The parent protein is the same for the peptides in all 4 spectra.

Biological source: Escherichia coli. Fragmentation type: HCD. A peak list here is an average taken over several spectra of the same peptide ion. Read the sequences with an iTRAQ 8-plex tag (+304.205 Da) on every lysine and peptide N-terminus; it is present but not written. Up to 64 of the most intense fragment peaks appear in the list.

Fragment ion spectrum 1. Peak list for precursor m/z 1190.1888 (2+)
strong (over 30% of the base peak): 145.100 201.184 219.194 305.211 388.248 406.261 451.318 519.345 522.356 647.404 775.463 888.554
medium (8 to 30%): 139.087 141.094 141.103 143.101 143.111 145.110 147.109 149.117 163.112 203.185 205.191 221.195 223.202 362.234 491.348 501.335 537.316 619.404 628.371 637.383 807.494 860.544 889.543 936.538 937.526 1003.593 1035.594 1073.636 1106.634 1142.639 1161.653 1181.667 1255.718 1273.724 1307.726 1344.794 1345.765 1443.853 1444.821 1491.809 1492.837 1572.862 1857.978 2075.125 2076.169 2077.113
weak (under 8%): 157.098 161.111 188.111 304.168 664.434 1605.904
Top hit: TLQQLNASIAVEGLDAK
Confidence: 99%
Assignments: 305.211 = cleaved tag, 406.261 = b1, 451.318 = y1, 491.348 = a2, 501.335 = b2-H2O, 519.345 = b2, 522.356 = y2, 619.404 = a3, 637.383 = y3, 647.404 = b3, 775.463 = b4, 807.494 = y5, 860.544 = a5, 888.554 = b5, 889.543 = b5 iso1, 936.538 = y6, 937.526 = y6 iso1, 1035.594 = y7, 1073.636 = b7, 1106.634 = y8, 1142.639 = b8-H2O, 1181.667 = precursor-NH3++, 1255.718 = b9-H2O, 1273.724 = b9, 1344.794 = b10, 1443.853 = b11, 1491.809 = y12, 1572.862 = b12, 1857.978 = b15

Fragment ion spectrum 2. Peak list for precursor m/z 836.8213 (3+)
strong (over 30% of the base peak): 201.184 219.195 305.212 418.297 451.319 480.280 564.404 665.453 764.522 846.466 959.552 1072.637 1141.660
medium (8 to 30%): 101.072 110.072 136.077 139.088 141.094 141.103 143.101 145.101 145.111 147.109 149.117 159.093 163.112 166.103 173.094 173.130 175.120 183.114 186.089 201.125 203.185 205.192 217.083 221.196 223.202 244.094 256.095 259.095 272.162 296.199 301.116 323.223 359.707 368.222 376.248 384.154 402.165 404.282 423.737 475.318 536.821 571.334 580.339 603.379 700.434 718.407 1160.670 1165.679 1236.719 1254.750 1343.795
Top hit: LGQDQLLSLAGGDTAVTIK
Confidence: 99%
Assignments: 101.072 = imm. Q, 145.101 = internal TA-CO, 173.094 = internal TA, 173.130 = internal LS-CO, 183.114 = internal LS-H2O, 186.089 = internal GQ, 201.125 = internal LS, 217.083 = internal DT, 244.094 = internal QD, 272.162 = internal SLA, 301.116 = internal GQD, 305.212 = cleaved tag, 418.297 = b1, 451.319 = y1, 475.318 = b2, 564.404 = y2, 603.379 = b3, 665.453 = y3, 718.407 = b4, 764.522 = y4, 846.466 = b5, 959.552 = b6, 1072.637 = b7, 1141.660 = b8-H2O, 1165.679 = y9, 1236.719 = y10, 1254.750 = b9-H2O, 1343.795 = b10

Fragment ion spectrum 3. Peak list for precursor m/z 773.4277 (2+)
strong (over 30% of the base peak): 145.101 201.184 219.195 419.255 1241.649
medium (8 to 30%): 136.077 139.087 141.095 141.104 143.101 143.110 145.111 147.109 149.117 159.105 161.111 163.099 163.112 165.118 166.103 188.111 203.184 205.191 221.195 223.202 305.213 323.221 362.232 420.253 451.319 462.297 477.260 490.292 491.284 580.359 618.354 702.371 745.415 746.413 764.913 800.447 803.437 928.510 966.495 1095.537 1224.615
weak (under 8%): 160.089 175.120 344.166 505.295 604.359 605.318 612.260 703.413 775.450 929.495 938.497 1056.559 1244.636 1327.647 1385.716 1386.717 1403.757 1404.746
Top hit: NAQQGYEK
Confidence: 99%
Assignments: 136.077 = imm. Y, 305.213 = cleaved tag, 419.255 = b1, 420.253 = b1 iso1, 451.319 = y1, 462.297 = a2, 490.292 = b2, 580.359 = y2, 618.354 = b3, 746.413 = b4, 764.913 = precursor-NH3++, 800.447 = y4, 803.437 = b5, 928.510 = y5, 938.497 = a6, 966.495 = b6, 1056.559 = y6, 1095.537 = b7

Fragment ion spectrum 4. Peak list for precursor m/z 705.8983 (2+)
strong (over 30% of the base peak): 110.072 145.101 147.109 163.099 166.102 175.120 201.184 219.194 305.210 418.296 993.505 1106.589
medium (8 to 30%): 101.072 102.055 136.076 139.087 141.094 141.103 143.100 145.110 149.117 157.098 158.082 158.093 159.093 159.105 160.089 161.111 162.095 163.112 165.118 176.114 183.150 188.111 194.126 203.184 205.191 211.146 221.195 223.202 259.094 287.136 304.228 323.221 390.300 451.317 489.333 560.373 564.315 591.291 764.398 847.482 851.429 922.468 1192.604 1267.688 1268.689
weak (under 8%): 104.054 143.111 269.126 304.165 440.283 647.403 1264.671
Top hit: LAASAEFIER
Confidence: 99%
Assignments: 102.055 = imm. E, 158.093 = y1-NH3, 175.120 = y1, 287.136 = y2-NH3, 304.165 = y2, 305.210 = cleaved tag, 390.300 = a1, 418.296 = b1, 489.333 = b2, 560.373 = b3, 564.315 = y4, 647.403 = b4, 764.398 = y6, 847.482 = b6, 851.429 = y7, 922.468 = y8, 993.505 = y9

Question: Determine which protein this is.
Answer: Glycine betaine-binding protein YehZ (yehZ, P33362).

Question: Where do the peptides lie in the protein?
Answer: NAQQGYEK (100-107), LAASAEFIER (162-171), LGQDQLLSLAGGDTAVTIK (186-204), TLQQLNASIAVEGLDAK (275-291).

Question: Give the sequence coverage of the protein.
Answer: 18%, that is 54 of 305 residues.